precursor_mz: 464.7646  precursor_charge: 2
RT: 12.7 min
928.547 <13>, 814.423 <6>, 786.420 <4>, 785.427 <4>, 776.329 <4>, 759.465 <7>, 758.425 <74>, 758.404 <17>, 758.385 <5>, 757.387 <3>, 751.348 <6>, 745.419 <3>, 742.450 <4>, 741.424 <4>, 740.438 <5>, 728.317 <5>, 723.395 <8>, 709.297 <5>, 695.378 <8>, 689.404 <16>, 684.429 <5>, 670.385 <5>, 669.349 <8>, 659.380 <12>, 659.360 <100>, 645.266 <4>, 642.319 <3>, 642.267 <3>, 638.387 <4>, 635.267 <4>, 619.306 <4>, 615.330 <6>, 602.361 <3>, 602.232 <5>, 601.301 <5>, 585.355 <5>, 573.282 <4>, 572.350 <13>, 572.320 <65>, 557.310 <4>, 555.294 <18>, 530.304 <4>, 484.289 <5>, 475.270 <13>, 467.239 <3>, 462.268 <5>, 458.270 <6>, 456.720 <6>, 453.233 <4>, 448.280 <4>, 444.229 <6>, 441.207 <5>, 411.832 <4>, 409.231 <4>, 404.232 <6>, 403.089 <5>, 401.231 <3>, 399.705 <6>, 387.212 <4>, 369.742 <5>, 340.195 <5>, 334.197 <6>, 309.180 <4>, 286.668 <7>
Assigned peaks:
286.67  y5(2+)
387.21  y3-17
404.23  y3
475.27  y4
555.29  y5-17
572.32  y5
642.32  y6-17
659.36  y6
758.43  y7
Sequence: AVVSPAQTR
Estimated probability: 99%
Elemental formula: C39H69N13O13 | Monoisotopic mass: 927.5138 Da | Precursor error: +0.9 ppm | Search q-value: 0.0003

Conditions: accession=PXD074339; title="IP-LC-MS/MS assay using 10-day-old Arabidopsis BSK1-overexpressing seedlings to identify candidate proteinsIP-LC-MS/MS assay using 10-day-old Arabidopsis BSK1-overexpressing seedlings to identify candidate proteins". Taxonomy: Arabidopsis thaliana. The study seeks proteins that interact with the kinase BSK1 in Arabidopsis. The sample: material: seedlings; time: 10 days; extract: anti-GFP immunoprecipitation. Peptides were generated by digestion with trypsin. Note that the data were acquired on timsTOF Pro with CID fragmentation.